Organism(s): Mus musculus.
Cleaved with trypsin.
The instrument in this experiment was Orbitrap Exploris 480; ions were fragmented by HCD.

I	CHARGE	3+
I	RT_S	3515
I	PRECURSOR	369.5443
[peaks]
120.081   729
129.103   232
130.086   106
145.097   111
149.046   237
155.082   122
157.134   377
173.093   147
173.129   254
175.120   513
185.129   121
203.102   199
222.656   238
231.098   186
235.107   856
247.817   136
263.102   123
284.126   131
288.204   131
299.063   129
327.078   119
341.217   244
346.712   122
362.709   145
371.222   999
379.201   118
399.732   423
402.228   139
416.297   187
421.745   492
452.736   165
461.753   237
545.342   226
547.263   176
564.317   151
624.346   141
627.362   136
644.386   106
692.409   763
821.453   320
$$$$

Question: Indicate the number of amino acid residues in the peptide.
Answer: Residues: 9.

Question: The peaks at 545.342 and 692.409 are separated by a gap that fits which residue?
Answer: Taking the difference yields 147.067, in agreement with phenylalanine (F), residue mass 147.068.

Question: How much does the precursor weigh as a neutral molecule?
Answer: 1105.611 Da, the result of (m/z minus 1.00728) times 3.

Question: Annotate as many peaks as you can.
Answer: 692.41 -> y5; 120.08 -> imm(F); 157.13 -> a2; 821.45 -> y6; 461.75 -> y7^2; 129.10 -> y1-H2O; 545.34 -> y4; 416.30 -> y3; 402.23 -> y6-H2O^2; 346.71 -> y5^2; 185.13 -> b2; 130.09 -> y1-NH3

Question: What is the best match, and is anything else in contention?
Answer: LATEFELRK
Confidence: confident

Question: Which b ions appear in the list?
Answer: b2.